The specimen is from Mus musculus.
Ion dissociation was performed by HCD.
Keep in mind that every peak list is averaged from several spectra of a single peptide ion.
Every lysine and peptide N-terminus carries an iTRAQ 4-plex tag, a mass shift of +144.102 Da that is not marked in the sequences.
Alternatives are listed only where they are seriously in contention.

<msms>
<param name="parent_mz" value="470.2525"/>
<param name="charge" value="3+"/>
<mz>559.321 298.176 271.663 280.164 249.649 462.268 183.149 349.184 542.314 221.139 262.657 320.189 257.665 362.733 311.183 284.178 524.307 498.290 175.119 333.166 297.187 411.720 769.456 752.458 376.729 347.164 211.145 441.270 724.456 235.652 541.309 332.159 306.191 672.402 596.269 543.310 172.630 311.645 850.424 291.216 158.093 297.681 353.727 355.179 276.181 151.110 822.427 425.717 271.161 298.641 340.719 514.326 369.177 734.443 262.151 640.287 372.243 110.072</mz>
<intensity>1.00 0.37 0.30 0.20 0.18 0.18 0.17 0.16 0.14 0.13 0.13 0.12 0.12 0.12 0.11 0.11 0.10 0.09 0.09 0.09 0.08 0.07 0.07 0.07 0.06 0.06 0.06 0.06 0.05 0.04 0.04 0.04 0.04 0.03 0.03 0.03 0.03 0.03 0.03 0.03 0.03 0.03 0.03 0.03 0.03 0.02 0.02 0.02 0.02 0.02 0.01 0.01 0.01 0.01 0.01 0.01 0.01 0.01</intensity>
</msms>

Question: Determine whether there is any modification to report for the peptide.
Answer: Yes, the following: phosphorylation on S3.

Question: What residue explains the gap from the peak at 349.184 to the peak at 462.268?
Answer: gap=113.084; residue=leucine or isoleucine (L/I); residue mass=113.084

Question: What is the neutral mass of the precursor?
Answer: In daltons, 1407.736, from (m/z − 1.00728) × 3.

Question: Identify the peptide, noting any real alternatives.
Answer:
1. RAS(ph)TPLPLSSR, highly likely
2. RAST(ph)PLPLSSR, less likely

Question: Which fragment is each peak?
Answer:
559.321 → y5
298.176 → internal PLS
271.663 → b4-98(2+)
280.164 → y5(2+)
462.268 → y4
183.149 → internal PL-28
349.184 → y3
542.314 → b4-98
221.139 → b3-98(2+)
320.189 → b5-98(2+)
175.119 → y1
769.456 → y7
752.458 → b6-98
376.729 → b6-98(2+)
211.145 → internal PL
441.270 → b3-98
541.309 → y5-18
332.159 → y3-17
672.402 → y6
543.310 → b4-98 iso1
311.645 → b4-18(2+)
850.424 → b6
158.093 → y1-17
151.110 → b1(2+)
822.427 → a6
425.717 → b6(2+)
271.161 → y5-18(2+)
369.177 → b5(2+)
262.151 → y2
640.287 → b4
372.243 → b2

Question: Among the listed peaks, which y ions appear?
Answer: y1, y2, y3, y4, y5, y6 and y7.

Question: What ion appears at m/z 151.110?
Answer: The ion observed at m/z 151.110 is b1(2+). It represents the first residue (R), charge 2+.